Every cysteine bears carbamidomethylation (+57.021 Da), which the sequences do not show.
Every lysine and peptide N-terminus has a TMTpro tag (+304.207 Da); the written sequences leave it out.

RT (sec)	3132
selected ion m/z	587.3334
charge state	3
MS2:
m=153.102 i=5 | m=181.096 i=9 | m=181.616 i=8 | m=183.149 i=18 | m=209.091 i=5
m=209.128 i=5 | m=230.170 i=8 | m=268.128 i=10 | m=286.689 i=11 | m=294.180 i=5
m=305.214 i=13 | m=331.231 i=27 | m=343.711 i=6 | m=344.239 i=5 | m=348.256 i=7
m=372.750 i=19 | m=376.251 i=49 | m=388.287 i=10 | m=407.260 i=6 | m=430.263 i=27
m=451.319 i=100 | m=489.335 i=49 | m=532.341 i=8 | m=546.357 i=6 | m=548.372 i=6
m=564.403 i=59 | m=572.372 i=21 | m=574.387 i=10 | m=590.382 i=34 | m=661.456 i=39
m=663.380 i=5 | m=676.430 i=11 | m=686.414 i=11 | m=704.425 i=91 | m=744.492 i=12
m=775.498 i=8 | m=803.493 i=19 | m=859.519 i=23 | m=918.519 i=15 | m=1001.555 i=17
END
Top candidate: ALTNVDT[Phospho]PLK
Assignment confidence: high
Precursor mass error: +0.3 ppm
Intensity explained: 82%
Cleavages seen: 9 of 9
From protein: Cell division cycle 5-like protein (CDC5L, Q99459)
Position in protein: 371-380
Organism: Homo sapiens
Observed mass: 1758.978 Da
Residues the ladder does not order: none
Fragment annotation: 451.319 y1; 564.403 y2; 661.456 y3; 331.231 y3++; 376.251 b1; 489.335 b2; 590.382 b3; 704.425 b4; 803.493 b5; 918.519 b6; 744.492 y4-H3PO4; 372.750 y4-H3PO4++; 859.519 y5-H3PO4; 430.263 y5-H3PO4++; 572.372 b3-H2O; 686.414 b4-H2O; 1001.555 b7-H3PO4; 348.256 a1; 676.430 a4; 775.498 a5; 305.214 cleaved tag

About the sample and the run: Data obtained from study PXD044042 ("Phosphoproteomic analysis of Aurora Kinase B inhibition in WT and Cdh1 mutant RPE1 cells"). The sample comes from Homo sapiens. Recorded for this sample: strain: RPE1; material: cells; tmt mix: wild type and Cdh1 mutant, barasertib and untreated. Digestion protease: trypsin. Spectra were acquired by HCD fragmentation; the instrument was Orbitrap Eclipse.